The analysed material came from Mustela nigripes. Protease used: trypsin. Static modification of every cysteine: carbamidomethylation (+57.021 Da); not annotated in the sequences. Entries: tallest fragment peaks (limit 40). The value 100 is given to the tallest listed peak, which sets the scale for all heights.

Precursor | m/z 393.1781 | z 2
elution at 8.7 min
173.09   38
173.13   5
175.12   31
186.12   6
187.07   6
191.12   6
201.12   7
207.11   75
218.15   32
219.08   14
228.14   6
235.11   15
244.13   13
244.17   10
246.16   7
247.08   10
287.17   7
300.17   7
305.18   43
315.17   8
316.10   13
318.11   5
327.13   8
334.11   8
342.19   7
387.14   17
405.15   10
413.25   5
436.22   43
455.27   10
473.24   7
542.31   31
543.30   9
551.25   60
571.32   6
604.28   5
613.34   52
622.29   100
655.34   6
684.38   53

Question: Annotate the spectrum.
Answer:
187.07: int. AD
201.12: y2-NH3
207.11: a2
218.15: y2
219.08: int. MS
235.11: b2
247.08: int. DM
287.17: y3-H2O
305.18: y3
316.10: int. DMS-H2O
318.11: int. ADM
334.11: int. DMS
405.15: int. ADMS
436.22: y4
551.25: y5
604.28: y6-H2O
622.29: y6

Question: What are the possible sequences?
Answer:
  YADMSAK (confidence 99%)

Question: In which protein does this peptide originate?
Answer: ATP synthase peripheral stalk subunit OSCP, mitochondrial (ATP5PO, M3XQF8, Mustela putorius), residues 193 to 199.

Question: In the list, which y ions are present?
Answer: y2, y3, y4, y5 and y6.